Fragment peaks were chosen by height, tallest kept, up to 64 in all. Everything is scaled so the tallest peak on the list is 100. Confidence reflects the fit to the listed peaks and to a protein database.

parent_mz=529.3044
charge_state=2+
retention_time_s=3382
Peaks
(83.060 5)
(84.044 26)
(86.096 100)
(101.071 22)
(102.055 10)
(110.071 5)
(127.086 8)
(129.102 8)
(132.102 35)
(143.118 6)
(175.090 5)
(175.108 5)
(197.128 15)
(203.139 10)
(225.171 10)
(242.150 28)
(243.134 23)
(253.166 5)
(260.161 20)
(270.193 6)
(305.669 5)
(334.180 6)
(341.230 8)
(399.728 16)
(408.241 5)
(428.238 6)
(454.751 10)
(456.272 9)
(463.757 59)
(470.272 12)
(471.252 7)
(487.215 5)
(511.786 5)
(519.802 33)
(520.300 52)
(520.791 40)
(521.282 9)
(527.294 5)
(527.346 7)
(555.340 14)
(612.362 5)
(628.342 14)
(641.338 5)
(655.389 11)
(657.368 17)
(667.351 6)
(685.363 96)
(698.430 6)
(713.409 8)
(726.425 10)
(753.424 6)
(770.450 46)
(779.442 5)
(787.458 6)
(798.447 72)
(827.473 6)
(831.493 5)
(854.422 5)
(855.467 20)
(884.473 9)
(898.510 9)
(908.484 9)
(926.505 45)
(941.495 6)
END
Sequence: RLAEGTGLQI, secure
Calculated monoisotopic mass: 1056.5928 Da
Error: +1.4 ppm
Explained intensity: 73%
Backbone bonds with an ion: 8 of 9
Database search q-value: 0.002
Protein match: RNA-binding protein 39 (RBM39, Q14498)
Residues: 362-371
Protein's organism: Homo sapiens
Order not shown by the fragments: R1-L2
Marked peaks:
84.044	Imm-E-18
86.096	Imm-L/I
101.071	Imm-Q
102.055	Imm-E
132.102	y1
242.150	y2-18
243.134	y2-17
253.166	b2-17
260.161	y2
270.193	b2
305.669	b6-18(2+)
334.180	b7-18(2+)
341.230	b3
399.728	b8(2+)
454.751	b9-18(2+)
463.757	b9(2+)
470.272	b4
520.300	precursor-18(2+)
520.791	precursor-17(2+)
527.294	b5
628.342	b6
657.368	a7
667.351	b7-18
685.363	b7
770.450	a8
798.447	b8
884.473	y9-17
898.510	a9
926.505	b9
Probable second peptide in the scan: RLWVGTGNGV [z=2] - y2 175.108, b3 456.272, b4 555.340, b5 612.362, b6 713.409, b9 941.495

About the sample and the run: Sampled organism(s): Homo sapiens. Sample conditions: run type: fraction series; strain: SK-N-MC expressing HLA-A*02:01; material: cells; health: Ewing sarcoma; treatment: interferon gamma; dose: 100 IU/mL; time: 24 h; extract: HLA class I peptides (bb7.2 immunoprecipitation); fraction: 9. The peptides were not produced by a protease digestion step. Note that the data were acquired on Orbitrap Fusion with HCD fragmentation.